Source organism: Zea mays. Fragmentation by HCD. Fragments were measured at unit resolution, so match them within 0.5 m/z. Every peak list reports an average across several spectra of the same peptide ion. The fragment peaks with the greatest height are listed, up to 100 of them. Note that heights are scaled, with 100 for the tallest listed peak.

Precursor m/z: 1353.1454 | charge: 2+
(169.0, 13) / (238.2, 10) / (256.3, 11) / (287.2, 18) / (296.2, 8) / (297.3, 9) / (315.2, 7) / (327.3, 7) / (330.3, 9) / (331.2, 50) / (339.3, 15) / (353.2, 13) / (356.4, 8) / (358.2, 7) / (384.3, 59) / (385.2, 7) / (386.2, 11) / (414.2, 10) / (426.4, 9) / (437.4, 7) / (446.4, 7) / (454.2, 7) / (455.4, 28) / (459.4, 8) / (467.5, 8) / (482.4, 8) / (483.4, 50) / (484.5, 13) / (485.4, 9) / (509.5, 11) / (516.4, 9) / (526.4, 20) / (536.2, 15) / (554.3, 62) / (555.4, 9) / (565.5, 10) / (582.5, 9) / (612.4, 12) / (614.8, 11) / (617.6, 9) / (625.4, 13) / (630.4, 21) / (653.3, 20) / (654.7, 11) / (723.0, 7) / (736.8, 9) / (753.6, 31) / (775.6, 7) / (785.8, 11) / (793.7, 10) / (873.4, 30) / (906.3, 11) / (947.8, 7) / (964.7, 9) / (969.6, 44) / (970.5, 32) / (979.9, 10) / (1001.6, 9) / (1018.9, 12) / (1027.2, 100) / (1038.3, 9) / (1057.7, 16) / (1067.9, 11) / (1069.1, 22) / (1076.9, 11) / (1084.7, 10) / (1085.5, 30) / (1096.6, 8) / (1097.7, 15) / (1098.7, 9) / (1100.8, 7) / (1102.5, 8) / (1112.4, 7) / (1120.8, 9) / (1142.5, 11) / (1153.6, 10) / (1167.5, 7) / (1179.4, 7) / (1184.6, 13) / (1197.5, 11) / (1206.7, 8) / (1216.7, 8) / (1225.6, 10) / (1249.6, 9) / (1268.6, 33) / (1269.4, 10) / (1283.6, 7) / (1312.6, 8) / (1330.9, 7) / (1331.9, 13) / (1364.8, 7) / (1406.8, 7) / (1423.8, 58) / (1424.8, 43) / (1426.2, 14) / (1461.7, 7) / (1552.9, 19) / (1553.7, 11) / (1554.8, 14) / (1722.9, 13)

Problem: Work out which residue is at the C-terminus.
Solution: R, arginine.

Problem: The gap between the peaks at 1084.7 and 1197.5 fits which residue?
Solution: A gap of 112.8 fits leucine or isoleucine (L/I), residue mass 113.1.

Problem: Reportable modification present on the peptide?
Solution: No, none to report.

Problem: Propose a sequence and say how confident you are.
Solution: VAPASGAVPGSQMEPEIDSEHGLDGVR
Estimated probability: 99%
Alternatives: n/a

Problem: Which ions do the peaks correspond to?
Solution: y19^2 1027.2, b7 554.3, y13 1423.8, b6 483.4, y3 331.2, y9 969.6, y13 13C 1424.8, y25^2 1268.6, y9 13C 970.5, y7 753.6, a6 455.4, b8 653.3, a7 526.4, y14 1552.9, b7-H2O 536.2, b4 339.3, a8 625.4, b6 13C 484.5, y20^2 1076.9, y2-H2O 256.3, y11 1197.5, y14 13C 1553.7, b13 1153.6, y10 1084.7, b7 13C 555.4, b5 426.4, b25^2 1216.7, y13-NH3 1406.8, y21^2 1112.4, y4 446.4

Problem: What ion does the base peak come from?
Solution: m/z 1027.2, ion y19^2, the last 19 residues (PGSQMEPEIDSEHGLDGVR), charge 2+.

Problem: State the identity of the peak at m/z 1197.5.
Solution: m/z 1197.5 is assigned as y11, that is, the last 11 residues (IDSEHGLDGVR), charge 1+.

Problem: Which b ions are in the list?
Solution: b4, b5, b6, b7, b8, b13 and b25.

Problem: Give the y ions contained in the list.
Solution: y3, y4, y7, y9, y10, y11, y13, y14, y19, y20, y21 and y25.